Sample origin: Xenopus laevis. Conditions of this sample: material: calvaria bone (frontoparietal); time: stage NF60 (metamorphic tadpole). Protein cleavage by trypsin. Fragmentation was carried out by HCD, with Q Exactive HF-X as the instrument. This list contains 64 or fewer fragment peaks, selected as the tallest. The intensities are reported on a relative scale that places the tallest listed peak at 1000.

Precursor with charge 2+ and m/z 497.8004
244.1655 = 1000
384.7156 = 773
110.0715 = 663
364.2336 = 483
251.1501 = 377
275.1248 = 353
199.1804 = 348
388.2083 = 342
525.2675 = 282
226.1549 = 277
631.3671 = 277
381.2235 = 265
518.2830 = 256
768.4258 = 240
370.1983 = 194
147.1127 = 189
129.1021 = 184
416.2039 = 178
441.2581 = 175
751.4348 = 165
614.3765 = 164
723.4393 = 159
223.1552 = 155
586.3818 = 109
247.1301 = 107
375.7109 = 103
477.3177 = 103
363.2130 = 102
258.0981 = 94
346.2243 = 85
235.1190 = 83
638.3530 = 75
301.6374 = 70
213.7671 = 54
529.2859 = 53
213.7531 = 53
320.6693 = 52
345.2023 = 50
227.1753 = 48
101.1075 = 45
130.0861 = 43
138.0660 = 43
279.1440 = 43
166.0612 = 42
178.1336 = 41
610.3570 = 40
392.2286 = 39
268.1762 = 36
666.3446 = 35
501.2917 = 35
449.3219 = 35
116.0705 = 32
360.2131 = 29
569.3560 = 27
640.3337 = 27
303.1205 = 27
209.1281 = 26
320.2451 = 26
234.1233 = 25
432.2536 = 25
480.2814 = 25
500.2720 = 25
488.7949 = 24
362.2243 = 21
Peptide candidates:
  LLHLHHPK	almost certain
Elemental formula: C47H75N15O9
Theoretical neutral mass: 993.5872 Da
Error: -1.0 ppm
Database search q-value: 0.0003
Precursor neutral mass: 993.586 Da
Residues whose order the peaks leave open: none
Ions assigned: 147.1127 = y1+, 244.1655 = y2+, 381.2235 = y3+, 518.2830 = y4+, 631.3671 = y5+, 768.4258 = y6+, 384.7156 = y6++, 441.2581 = y7++, 227.1753 = b2+, 364.2336 = b3+, 477.3177 = b4+, 614.3765 = b5+, 751.4348 = b6+, 129.1021 = y1-H2O+, 130.0861 = y1-NH3+, 226.1549 = y2-H2O+, 363.2130 = y3-H2O+, 500.2720 = y4-H2O+, 346.2243 = b3-H2O+, 199.1804 = a2+, 449.3219 = a4+, 586.3818 = a5+, 723.4393 = a6+, 488.7949 = precursor-H2O++, 223.1552 = internal LH-CO, 235.1190 = internal HP, 247.1301 = internal HH-CO, 251.1501 = internal LH, 275.1248 = internal HH, 388.2083 = internal HLH, 501.2917 = internal LHLH, 525.2675 = internal HLHH, 101.1075 = immonium K, 110.0715 = immonium H